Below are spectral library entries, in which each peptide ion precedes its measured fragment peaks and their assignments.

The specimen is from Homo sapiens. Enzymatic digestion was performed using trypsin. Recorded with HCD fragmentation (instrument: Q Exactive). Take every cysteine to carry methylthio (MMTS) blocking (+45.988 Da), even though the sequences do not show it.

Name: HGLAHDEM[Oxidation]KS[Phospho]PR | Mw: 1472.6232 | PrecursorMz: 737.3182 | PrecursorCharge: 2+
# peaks
m/z 107.967 (I=0.11); m/z 110.072 (I=0.15) immonium H; m/z 132.988 (I=0.01); m/z 135.003 (I=0.02); m/z 157.084 (I=0.01); m/z 158.964 (I=0.34); m/z 167.093 (I=0.01) a2+; m/z 175.119 (I=0.04) y1+
m/z 195.088 (I=0.14) b2+; m/z 272.172 (I=0.59) y2+; m/z 290.161 (I=0.07) b3-H2O+; m/z 308.172 (I=0.13) b3+; m/z 324.167 (I=0.01); m/z 328.914 (I=0.02); m/z 341.194 (I=0.08) y3-H3PO4+; m/z 379.209 (I=0.12) b4+
m/z 439.169 (I=0.03) y3+; m/z 488.271 (I=0.02) a5+; m/z 499.229 (I=0.02) y8-H3PO4++; m/z 516.269 (I=0.01) b5+; m/z 554.448 (I=0.03); m/z 580.293 (I=0.02); m/z 587.805 (I=0.02); m/z 619.804 (I=0.07) y11-H3PO4++
m/z 631.293 (I=0.08) b6+; m/z 641.325 (I=0.01); m/z 647.326 (I=0.05); m/z 656.332 (I=0.55); m/z 662.783 (I=0.01); m/z 665.333 (I=0.03); m/z 669.292 (I=0.02); m/z 673.326 (I=0.02)
m/z 679.325 (I=0.10); m/z 688.331 (I=1.00) precursor-H3PO4++; m/z 696.316 (I=0.01); m/z 696.812 (I=0.02); m/z 697.333 (I=0.10); m/z 705.320 (I=0.14) precursor-CH4SO++; m/z 709.280 (I=0.01); m/z 714.310 (I=0.01) y5+
m/z 719.347 (I=0.03); m/z 728.312 (I=0.04) precursor-H2O++; m/z 745.366 (I=0.01) y6-H3PO4+; m/z 760.330 (I=0.02) b7+; m/z 843.349 (I=0.02) y6+; m/z 860.391 (I=0.03) y7-H3PO4+; m/z 933.445 (I=0.03); m/z 971.469 (I=0.01) b9-CH4SO+
m/z 978.478 (I=0.01); m/z 996.504 (I=0.01); m/z 997.463 (I=0.06) y8-H3PO4+; m/z 998.450 (I=0.01); m/z 1004.481 (I=0.03); m/z 1022.474 (I=0.06); m/z 1031.418 (I=0.01); m/z 1035.465 (I=0.04) b9+
m/z 1040.480 (I=0.01); m/z 1060.483 (I=0.03); m/z 1068.477 (I=0.05) y9-H3PO4+; m/z 1086.481 (I=0.10); m/z 1088.473 (I=0.01); m/z 1104.471 (I=0.04); m/z 1166.453 (I=0.01) y9+; m/z 1181.566 (I=0.01) y10-H3PO4+
//
ID confidence: 99%

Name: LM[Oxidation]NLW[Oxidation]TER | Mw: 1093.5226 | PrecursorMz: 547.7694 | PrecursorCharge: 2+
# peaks
m/z 84.045 (I=0.10) immonium E-H2O; m/z 84.081 (I=0.20); m/z 86.097 (I=1.00) immonium L/I; m/z 87.056 (I=0.04) immonium N; m/z 88.040 (I=0.03); m/z 101.072 (I=0.07); m/z 102.056 (I=0.07) immonium E; m/z 110.072 (I=0.35)
m/z 112.087 (I=0.02) immonium R-NH3; m/z 115.087 (I=0.03); m/z 120.081 (I=0.12); m/z 129.103 (I=0.24); m/z 130.087 (I=0.09); m/z 133.061 (I=0.03); m/z 134.081 (I=0.03); m/z 136.076 (I=0.12)
m/z 138.066 (I=0.03); m/z 142.123 (I=0.03); m/z 143.118 (I=0.02); m/z 145.061 (I=0.04); m/z 147.113 (I=0.15); m/z 152.107 (I=0.03); m/z 157.084 (I=0.16); m/z 157.097 (I=0.02)
m/z 157.134 (I=0.03); m/z 158.964 (I=0.03); m/z 169.097 (I=0.03); m/z 169.134 (I=0.08); m/z 171.077 (I=0.03); m/z 173.129 (I=0.03); m/z 175.087 (I=0.03); m/z 175.119 (I=0.25) y1+
m/z 180.102 (I=0.47); m/z 185.093 (I=0.04); m/z 185.129 (I=0.03); m/z 187.144 (I=0.16); m/z 189.087 (I=0.03); m/z 197.129 (I=0.13) b2-CH4SO+; m/z 198.044 (I=0.02); m/z 199.071 (I=0.03)
m/z 200.140 (I=0.03); m/z 201.124 (I=0.03); m/z 215.139 (I=0.07); m/z 217.082 (I=0.03); m/z 223.156 (I=0.17); m/z 226.082 (I=0.03); m/z 226.119 (I=0.03); m/z 228.135 (I=0.04)
m/z 234.146 (I=0.05); m/z 237.135 (I=0.03); m/z 244.100 (I=0.07); m/z 244.166 (I=0.02); m/z 251.150 (I=0.25); m/z 258.145 (I=0.02); m/z 261.127 (I=0.27) b2+; m/z 262.086 (I=0.05)
m/z 272.171 (I=0.04); m/z 276.156 (I=0.03); m/z 304.162 (I=0.06) y2+; m/z 311.173 (I=0.06) b3-CH4SO+; m/z 346.224 (I=0.08); m/z 364.234 (I=0.03); m/z 375.170 (I=0.27) b3+; m/z 405.211 (I=0.09) y3+
m/z 413.266 (I=0.07); m/z 424.255 (I=0.02) b4-CH4SO+; m/z 447.347 (I=0.03); m/z 458.747 (I=0.06); m/z 459.238 (I=0.03); m/z 460.261 (I=0.06) a4+; m/z 468.737 (I=0.03); m/z 473.715 (I=0.09)
m/z 474.675 (I=0.04); m/z 477.319 (I=0.03); m/z 482.714 (I=0.03) y7-NH3++; m/z 488.258 (I=0.06) b4+; m/z 515.769 (I=0.05) precursor-CH4SO++; m/z 539.223 (I=0.03); m/z 543.316 (I=0.02); m/z 572.248 (I=0.04)
m/z 589.274 (I=0.46) y4-H2O+; m/z 591.289 (I=0.03); m/z 607.284 (I=0.12) y4+; m/z 620.302 (I=0.09); m/z 665.325 (I=0.06); m/z 702.355 (I=0.03) y5-H2O+; m/z 720.369 (I=0.07) y5+; m/z 733.385 (I=0.12)
m/z 780.361 (I=0.05); m/z 806.379 (I=0.03); m/z 817.382 (I=0.03) y6-NH3+; m/z 834.411 (I=0.36) y6+; m/z 846.468 (I=0.29); m/z 881.399 (I=0.10); m/z 917.443 (I=0.05) y7-CH4SO+; m/z 951.360 (I=0.03)
m/z 959.552 (I=0.09); m/z 981.438 (I=0.04) y7+; m/z 982.441 (I=0.05); m/z 992.413 (I=0.03)
//
ID confidence: 90%

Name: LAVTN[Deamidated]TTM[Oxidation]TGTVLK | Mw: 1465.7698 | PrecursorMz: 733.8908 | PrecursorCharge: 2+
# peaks
m/z 101.071 (I=0.03); m/z 102.055 (I=0.02); m/z 110.072 (I=0.19); m/z 120.081 (I=0.15); m/z 129.102 (I=0.20) y1-H2O+; m/z 130.086 (I=0.12) y1-NH3+; m/z 136.076 (I=0.13); m/z 143.118 (I=0.09) int(AV-CO)
m/z 147.113 (I=0.27) y1+; m/z 157.061 (I=0.04); m/z 157.134 (I=0.32) a2+; m/z 158.964 (I=0.07); m/z 159.113 (I=0.02); m/z 171.113 (I=0.08) int(AV); m/z 173.128 (I=0.11) int(VT-CO); m/z 175.086 (I=0.06)
m/z 175.119 (I=0.05); m/z 183.112 (I=0.02) int(VT-H2O); m/z 185.056 (I=0.04); m/z 185.092 (I=0.06); m/z 185.128 (I=1.00) b2+; m/z 187.108 (I=0.03); m/z 189.087 (I=0.02) int(TN[Deamidated]-CO); m/z 199.180 (I=0.02)
m/z 200.103 (I=0.08); m/z 201.123 (I=0.20) int(VT); m/z 202.083 (I=0.07); m/z 216.098 (I=0.03); m/z 217.082 (I=0.06) int(TN[Deamidated]); m/z 233.127 (I=0.02); m/z 239.176 (I=0.11); m/z 258.144 (I=0.05) int(GTV)
m/z 260.197 (I=0.17) y2+; m/z 261.124 (I=0.02); m/z 272.161 (I=0.04) int(AVT); m/z 276.156 (I=0.02); m/z 284.197 (I=0.18) b3+; m/z 298.138 (I=0.06) int(VTN[Deamidated]-H2O); m/z 308.171 (I=0.04); m/z 316.149 (I=0.04) int(VTN[Deamidated])
m/z 318.129 (I=0.03) int(TN[Deamidated]T); m/z 359.265 (I=0.05) y3+; m/z 367.233 (I=0.04) b4-H2O+; m/z 376.899 (I=0.02); m/z 385.243 (I=0.06) b4+; m/z 393.175 (I=0.04); m/z 433.739 (I=0.03) y8++; m/z 460.312 (I=0.03) y4+
m/z 469.730 (I=0.08); m/z 474.223 (I=0.02); m/z 496.240 (I=0.04); m/z 502.775 (I=0.08); m/z 505.248 (I=0.17); m/z 517.333 (I=0.05) y5+; m/z 538.272 (I=0.04); m/z 540.244 (I=0.04)
m/z 546.293 (I=0.06); m/z 577.314 (I=0.04); m/z 583.290 (I=0.12) y11-H2O++; m/z 592.298 (I=0.07) y11++; m/z 618.382 (I=0.10) y6+; m/z 632.825 (I=0.07) y12-H2O++; m/z 633.327 (I=0.08) y12-H2O++ isotope; m/z 701.416 (I=0.02) y7-CH4SO+
m/z 715.333 (I=0.04); m/z 724.331 (I=0.05); m/z 724.876 (I=0.04); m/z 726.361 (I=0.04); m/z 765.419 (I=0.10) y7+; m/z 802.457 (I=0.05); m/z 812.450 (I=0.03); m/z 866.463 (I=0.18) y8+
m/z 901.544 (I=0.02); m/z 903.525 (I=0.08); m/z 906.398 (I=0.02); m/z 907.496 (I=0.03); m/z 938.443 (I=0.04); m/z 945.453 (I=0.04); m/z 945.926 (I=0.04); m/z 958.481 (I=0.05)
m/z 967.513 (I=0.18) y9+; m/z 969.504 (I=0.02); m/z 1004.541 (I=0.11); m/z 1005.531 (I=0.05); m/z 1009.487 (I=0.08); m/z 1016.557 (I=0.02); m/z 1018.542 (I=0.14) y10-CH4SO+; m/z 1064.515 (I=0.04)
m/z 1082.538 (I=0.30) y10+; m/z 1084.532 (I=0.06); m/z 1091.572 (I=0.14); m/z 1109.517 (I=0.02); m/z 1119.585 (I=0.20) y11-CH4SO+; m/z 1153.617 (I=0.02); m/z 1165.560 (I=0.06); m/z 1183.587 (I=0.46) y11+
m/z 1190.620 (I=0.04); m/z 1218.637 (I=0.05); m/z 1282.658 (I=0.10) y12+; m/z 1283.643 (I=0.06)
//
ID confidence: 99%